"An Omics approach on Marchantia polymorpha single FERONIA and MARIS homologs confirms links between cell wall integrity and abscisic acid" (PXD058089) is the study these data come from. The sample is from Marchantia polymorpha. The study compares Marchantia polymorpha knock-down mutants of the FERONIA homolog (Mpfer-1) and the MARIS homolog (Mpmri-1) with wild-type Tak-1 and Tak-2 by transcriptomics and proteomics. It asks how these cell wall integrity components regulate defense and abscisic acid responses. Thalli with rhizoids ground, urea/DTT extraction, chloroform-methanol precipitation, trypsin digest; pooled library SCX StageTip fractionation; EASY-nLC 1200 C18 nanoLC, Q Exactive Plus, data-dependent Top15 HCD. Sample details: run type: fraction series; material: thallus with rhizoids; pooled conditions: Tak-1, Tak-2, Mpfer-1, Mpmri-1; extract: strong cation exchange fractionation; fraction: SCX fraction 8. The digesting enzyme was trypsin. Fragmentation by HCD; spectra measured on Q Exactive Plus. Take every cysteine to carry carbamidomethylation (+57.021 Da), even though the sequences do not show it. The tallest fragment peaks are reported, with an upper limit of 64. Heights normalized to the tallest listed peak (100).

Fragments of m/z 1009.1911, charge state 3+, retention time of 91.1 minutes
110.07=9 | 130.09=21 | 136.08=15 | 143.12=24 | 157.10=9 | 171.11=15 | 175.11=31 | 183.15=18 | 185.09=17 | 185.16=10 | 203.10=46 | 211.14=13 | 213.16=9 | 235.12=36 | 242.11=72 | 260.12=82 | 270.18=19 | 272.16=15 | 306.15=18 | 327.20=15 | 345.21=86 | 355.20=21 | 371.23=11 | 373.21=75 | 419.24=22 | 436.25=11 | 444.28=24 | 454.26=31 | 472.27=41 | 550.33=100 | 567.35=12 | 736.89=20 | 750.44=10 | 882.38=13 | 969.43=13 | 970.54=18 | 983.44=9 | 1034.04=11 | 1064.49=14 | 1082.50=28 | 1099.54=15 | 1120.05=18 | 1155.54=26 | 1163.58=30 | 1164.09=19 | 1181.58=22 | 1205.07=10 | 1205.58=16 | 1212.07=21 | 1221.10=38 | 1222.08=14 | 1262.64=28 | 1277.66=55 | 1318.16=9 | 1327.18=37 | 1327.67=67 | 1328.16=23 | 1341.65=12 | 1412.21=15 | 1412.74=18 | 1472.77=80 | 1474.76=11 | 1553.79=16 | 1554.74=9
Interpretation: TTGIVLDSGDGVTHTVPIYEGYSLPHAIL (90%)
Mods: none | Molecular formula: C137H213N33O44 | Mass error: +2.3 ppm | Observed mass: 3024.551 Da | Cleavage: one end was not made by the enzyme
Interpreted peaks: y5 (550.33), a4 (345.21), b3 (260.12), y13 (1472.77), b4 (373.21), b3-H2O (242.11), y25^2+ isotope (1327.67), y24^2+ (1277.66), b2 (203.10), b5 (472.27), y23^2+ (1221.10), y25^2+ (1327.18), int(PH) (235.12), b5-H2O (454.26), a2 (175.11), y22^2+ (1163.58), y11 (1262.64), int(GI-CO) (143.12), a5 (444.28), int(LPHA) (419.24), b4-H2O (355.20), y23-H2O^2+ (1212.07), y13^2+ (736.89), int(GIV) (270.18), y9 (970.54), int(PHA) (306.15), int(PI-CO) (183.15), b2-H2O (185.09), b16 (1553.79), int(GI) (171.11), int(TGI) (272.16), imm(Y) (136.08), y27^2+ (1412.21), int(PI) (211.14), b6-H2O (567.35), y19^2+ (1034.04), int(TGIV) (371.23), y7 (750.44), int(IV-CO) (185.16), int(GV) (157.10), imm(H) (110.07), int(IV) (213.16), y25-H2O^2+ (1318.16)